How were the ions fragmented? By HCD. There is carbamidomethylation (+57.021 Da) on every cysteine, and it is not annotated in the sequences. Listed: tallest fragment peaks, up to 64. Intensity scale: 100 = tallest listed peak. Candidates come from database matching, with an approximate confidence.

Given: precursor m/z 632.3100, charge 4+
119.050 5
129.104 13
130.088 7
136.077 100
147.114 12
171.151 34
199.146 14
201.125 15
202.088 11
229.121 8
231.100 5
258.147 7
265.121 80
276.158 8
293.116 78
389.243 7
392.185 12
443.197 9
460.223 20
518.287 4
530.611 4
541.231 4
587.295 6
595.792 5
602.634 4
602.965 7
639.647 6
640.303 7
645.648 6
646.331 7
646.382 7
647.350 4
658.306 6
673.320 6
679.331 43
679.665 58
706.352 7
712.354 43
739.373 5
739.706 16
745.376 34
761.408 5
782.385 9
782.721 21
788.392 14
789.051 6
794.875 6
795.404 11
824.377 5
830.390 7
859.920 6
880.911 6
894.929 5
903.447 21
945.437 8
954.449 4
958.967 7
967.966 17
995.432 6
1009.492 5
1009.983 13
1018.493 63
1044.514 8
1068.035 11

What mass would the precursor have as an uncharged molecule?
2525.211 Da [(m/z − 1.00728) × 4].

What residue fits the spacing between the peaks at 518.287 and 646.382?
The two peaks differ by 128.095; this matches lysine (K), residue mass 128.095.

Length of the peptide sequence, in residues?
20 residues long.

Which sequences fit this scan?
YEVVTESEKRDENWDKEIEK
Conf.: 0.99

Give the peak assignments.
  147.114 y(1) +K
  276.158 y(2) +E
  389.243 y(3) +I
  518.287 y(4) +E
  646.382 y(5) +K
  761.408 y(6) +D
  595.792 y(9)++ +ENW
  795.404 y(12)++ +KRD
  530.611 y(12)+++
  903.447 y(14)++ +SE
  602.634 y(14)+++
  967.966 y(15)++ +E
  645.648 y(15)+++
  1018.493 y(16)++ +T
  679.331 y(16)+++
  1068.035 y(17)++ +V
  712.354 y(17)+++
  745.376 y(18)+++ +V
  788.392 y(19)+++ +E
  293.116 b(2) +YE
  392.185 b(3) +V
  129.104 y(1)-H2O
  130.088 y(1)-NH3
  258.147 y(2)-H2O
  1044.514 y(8)-NH3
  894.929 y(14)-NH3++
  958.967 y(15)-H2O++
  1009.492 y(16)-H2O++
  1009.983 y(16)-NH3++
  265.121 a(2)
  171.151 VV-CO internal
  199.146 VV internal
  201.125 VT internal
  229.121 EV internal
  231.100 TE internal
  136.077 immonium Y
  602.965 y(14)+++ iso1
  679.665 y(16)+++ iso1

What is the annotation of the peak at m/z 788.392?
The peak at m/z 788.392 is the ion y(19)+++, which here means the last 19 residues (EVVTESEKRDENWDKEIEK), charge 3+.